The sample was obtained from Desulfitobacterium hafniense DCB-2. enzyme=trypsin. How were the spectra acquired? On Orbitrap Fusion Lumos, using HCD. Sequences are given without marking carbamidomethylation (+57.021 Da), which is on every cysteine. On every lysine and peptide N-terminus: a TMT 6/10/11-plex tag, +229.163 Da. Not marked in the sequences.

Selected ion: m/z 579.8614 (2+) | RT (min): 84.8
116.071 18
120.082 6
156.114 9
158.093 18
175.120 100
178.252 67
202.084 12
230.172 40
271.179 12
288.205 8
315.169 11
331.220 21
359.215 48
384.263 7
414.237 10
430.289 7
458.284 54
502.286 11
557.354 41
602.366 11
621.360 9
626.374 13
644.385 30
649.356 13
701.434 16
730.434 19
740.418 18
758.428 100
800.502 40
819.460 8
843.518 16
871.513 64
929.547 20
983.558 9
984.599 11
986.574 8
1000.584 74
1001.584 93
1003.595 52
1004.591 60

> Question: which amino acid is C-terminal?
R, that is, arginine.

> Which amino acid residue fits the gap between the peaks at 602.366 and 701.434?
The residue matching the gap of 99.068 is valine (V), residue mass 99.068.

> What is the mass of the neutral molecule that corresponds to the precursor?
Multiplying (m/z − 1.00728) by 2 gives a neutral mass of 1157.708 Da.

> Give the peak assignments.
158.093 y(1)-NH3 | 175.120 y(1) | 202.084 SN internal | 230.172 intact tag | 271.179 y(2)-NH3 | 288.205 y(2) | 315.169 SNL internal | 331.220 a(1) | 359.215 b(1) | 384.263 y(3)-NH3 | 414.237 VSNL internal | 430.289 a(2) | 458.284 b(2) | 557.354 b(3) | 602.366 y(5) | 626.374 b(4)-H2O | 644.385 b(4) | 701.434 y(6) | 730.434 a(5) | 740.418 b(5)-H2O | 758.428 b(5) | 800.502 y(7) | 843.518 a(6) | 871.513 b(6) | 984.599 b(7)

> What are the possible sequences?
* EVVSNLLR (99%)